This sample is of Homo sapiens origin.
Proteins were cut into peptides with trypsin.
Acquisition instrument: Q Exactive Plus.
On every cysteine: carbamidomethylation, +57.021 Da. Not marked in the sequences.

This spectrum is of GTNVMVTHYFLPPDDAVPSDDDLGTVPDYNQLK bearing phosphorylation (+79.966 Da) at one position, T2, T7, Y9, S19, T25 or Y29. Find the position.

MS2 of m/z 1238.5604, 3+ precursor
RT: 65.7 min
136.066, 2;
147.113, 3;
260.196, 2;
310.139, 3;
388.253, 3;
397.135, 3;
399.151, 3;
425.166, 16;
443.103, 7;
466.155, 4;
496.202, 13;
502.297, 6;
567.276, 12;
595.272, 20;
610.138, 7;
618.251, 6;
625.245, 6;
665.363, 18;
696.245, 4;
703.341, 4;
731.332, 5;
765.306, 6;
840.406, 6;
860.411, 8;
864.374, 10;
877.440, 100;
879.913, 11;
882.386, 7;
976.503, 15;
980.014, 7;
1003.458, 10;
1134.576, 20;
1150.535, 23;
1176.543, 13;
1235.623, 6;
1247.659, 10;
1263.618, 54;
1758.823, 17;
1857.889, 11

Answer: S19 (GTNVMVTHYFLPPDDAVPS(ph)DDDLGTVPDYNQLK). With the modification on S19 there is a fit to y(10) at 1134.576 and y(11) at 1247.659; with it on T25 there is not. The ions b(9) at 1003.458, b(10) at 1150.535 and b(11) at 1263.618 fit S19 and not Y9. Modification at S19 explains y(5) at 665.363, y(7) at 877.440 and y(10) at 1134.576; modification at Y29 does not.

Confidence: 99%
Peak assignments: 147.113 is y(1), 260.196 is y(2), 310.139 is internal-PPD, 388.253 is y(3), 399.151 is internal-PDDA, 425.166 is internal-PPDD, 496.202 is internal-PPDDA, 502.297 is y(4), 595.272 is internal-PPDDAV, 610.138 is internal-PS(ph)DDD, 618.251 is internal-PDYNQ, 665.363 is y(5), 703.341 is b(7), 731.332 is internal-PDYNQL, 840.406 is b(8), 860.411 is y(7)-NH3, 877.440 is y(7), 879.913 is b(16)^2, 976.503 is y(8), 1003.458 is b(9), 1134.576 is y(10), 1150.535 is b(10), 1235.623 is a(11), 1247.659 is y(11), 1263.618 is b(11), 1758.823 is b(16), 1857.889 is b(17)